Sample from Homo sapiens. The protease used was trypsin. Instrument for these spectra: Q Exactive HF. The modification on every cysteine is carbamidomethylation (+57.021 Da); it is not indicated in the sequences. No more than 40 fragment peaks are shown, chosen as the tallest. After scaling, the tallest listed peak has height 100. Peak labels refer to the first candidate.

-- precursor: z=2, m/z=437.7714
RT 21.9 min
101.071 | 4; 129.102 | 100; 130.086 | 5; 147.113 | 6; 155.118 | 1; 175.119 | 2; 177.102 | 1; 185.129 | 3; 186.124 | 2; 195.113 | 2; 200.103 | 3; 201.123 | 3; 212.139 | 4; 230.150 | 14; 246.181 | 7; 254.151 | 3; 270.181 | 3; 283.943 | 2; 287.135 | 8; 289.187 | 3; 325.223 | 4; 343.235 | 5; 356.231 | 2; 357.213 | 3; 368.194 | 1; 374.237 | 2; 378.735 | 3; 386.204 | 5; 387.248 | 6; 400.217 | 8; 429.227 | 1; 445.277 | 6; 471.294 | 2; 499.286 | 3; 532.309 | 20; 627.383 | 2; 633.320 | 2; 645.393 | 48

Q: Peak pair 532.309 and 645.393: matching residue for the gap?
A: The distance between the peaks is 113.084, which fits the residue mass of leucine or isoleucine (L/I), 113.084.

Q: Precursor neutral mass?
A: 873.528 Da, from (m/z − 1.00728) × 2.

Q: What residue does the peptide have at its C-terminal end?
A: Lysine, written K.

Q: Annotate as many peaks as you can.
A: 147.113 = y1; 246.181 = y2; 374.237 = y3; 445.277 = y4; 532.309 = y5; 645.393 = y6; 387.248 = y7^2; 230.150 = b2; 343.235 = b3; 129.102 = y1-H2O; 130.086 = y1-NH3; 356.231 = y3-H2O; 357.213 = y3-NH3; 627.383 = y6-H2O; 378.735 = y7-NH3^2; 212.139 = b2-H2O; 325.223 = b3-H2O; 200.103 = internal AQ; 201.123 = internal LS; 287.135 = internal SAQ; 386.204 = internal SAQV; 400.217 = internal LSAQ; 101.071 = imm(Q)

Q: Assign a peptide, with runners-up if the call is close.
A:
1) TKLSAQVK | 99%

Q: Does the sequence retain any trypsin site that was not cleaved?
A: Count: 1. Location: after K2.

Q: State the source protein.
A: Villin-1 (VIL1, P09327), residues 2 to 9.

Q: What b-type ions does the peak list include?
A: b2 and b3.